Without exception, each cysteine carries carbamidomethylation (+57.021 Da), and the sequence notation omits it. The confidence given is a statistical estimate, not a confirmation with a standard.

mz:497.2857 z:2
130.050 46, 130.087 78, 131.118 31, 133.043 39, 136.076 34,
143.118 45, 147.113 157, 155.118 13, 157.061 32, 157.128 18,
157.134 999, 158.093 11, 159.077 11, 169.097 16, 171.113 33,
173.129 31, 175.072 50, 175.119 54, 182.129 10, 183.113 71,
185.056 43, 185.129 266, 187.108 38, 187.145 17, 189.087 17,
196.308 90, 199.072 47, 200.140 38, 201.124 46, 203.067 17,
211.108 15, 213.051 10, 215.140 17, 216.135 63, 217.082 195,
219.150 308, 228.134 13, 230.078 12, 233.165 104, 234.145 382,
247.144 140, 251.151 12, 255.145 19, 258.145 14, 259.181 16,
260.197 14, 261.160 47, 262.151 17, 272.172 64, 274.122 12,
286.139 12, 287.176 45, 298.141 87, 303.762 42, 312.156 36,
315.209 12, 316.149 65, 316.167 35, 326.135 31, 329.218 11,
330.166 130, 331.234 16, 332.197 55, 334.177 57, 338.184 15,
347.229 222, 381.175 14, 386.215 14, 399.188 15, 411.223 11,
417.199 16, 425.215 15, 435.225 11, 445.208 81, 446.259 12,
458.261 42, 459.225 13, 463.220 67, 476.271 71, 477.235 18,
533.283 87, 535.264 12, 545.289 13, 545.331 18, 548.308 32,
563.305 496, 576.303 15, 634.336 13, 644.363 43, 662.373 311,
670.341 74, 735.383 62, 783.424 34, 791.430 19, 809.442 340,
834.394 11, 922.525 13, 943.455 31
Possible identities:
1) ALFVSELSK (99%)
Modifications: none
Calculated monoisotopic mass: 992.5542 Da
Precursor error: +2.6 ppm
Matched intensity: 76%
Cleavages seen: 8 of 8
Order not fixed by the main ion series: none
Matched peaks:
y1-NH3: 130.087
y1: 147.113
a2: 157.134
int(VS-H2O): 169.097
int(LS-CO): 173.129
int(LS-H2O): 183.113
b2: 185.129
int(VS): 187.108
int(SE-CO): 189.087
int(SE-H2O): 199.072
int(LS): 201.124
y2-H2O: 216.135
int(SE): 217.082
int(FV-CO): 219.150
int(LF-CO): 233.165
y2: 234.145
int(FV): 247.144
int(LF): 261.160
int(VSE-H2O): 298.141
int(SEL-H2O): 312.156
int(VSE): 316.149
int(FVS-H2O): 316.167
y3-H2O: 329.218
int(SEL): 330.166
b3: 332.197
int(FVS): 334.177
y3: 347.229
int(SELS): 417.199
y4-H2O: 458.261
int(FVSE): 463.220
y4: 476.271
y5-H2O: 545.289
y5: 563.305
y6-H2O: 644.363
y6: 662.373
y7-H2O: 791.430
y7: 809.442
y8: 922.525

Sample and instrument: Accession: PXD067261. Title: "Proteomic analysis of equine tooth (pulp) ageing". The sample is from Equus caballus. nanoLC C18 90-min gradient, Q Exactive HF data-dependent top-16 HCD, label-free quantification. Conditions of this sample: material: dental pulp of cheek tooth; extract: guanidine hydrochloride extract. Enzyme: trypsin. The peptides were measured on Q Exactive HF.